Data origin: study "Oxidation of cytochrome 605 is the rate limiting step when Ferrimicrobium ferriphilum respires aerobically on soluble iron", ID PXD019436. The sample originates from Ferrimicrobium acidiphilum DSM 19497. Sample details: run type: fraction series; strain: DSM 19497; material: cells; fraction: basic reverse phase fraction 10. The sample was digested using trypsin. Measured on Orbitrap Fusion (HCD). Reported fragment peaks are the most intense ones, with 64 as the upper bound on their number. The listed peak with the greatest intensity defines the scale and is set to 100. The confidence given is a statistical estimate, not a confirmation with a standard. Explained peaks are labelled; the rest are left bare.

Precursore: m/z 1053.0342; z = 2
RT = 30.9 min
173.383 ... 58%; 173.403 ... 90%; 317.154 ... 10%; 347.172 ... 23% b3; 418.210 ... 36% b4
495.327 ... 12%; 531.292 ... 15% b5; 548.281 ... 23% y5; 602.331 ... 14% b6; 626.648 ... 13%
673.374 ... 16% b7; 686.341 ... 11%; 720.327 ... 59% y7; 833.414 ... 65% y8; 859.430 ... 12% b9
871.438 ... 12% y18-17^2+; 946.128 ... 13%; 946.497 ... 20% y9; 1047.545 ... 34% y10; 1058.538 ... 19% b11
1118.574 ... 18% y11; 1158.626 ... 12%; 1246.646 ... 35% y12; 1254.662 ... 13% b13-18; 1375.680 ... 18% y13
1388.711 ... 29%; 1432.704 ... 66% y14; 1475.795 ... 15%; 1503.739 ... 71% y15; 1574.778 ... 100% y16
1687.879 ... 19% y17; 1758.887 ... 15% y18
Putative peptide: FAQAIAAGEQATIIGDGSQTR
Certainty: 99%
Molecular formula: C89H145N27O32
Monoisotopic mass: 2104.0549 Da
Error: -0.5 ppm
Bond coverage: 13 of 20
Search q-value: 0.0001
Source protein: UDP-glucose 4-epimerase (FEAC_00870, A0A0D8FY00)
Location: 198-218
Organism: Ferrimicrobium acidiphilum
Neutral mass: 2104.054 Da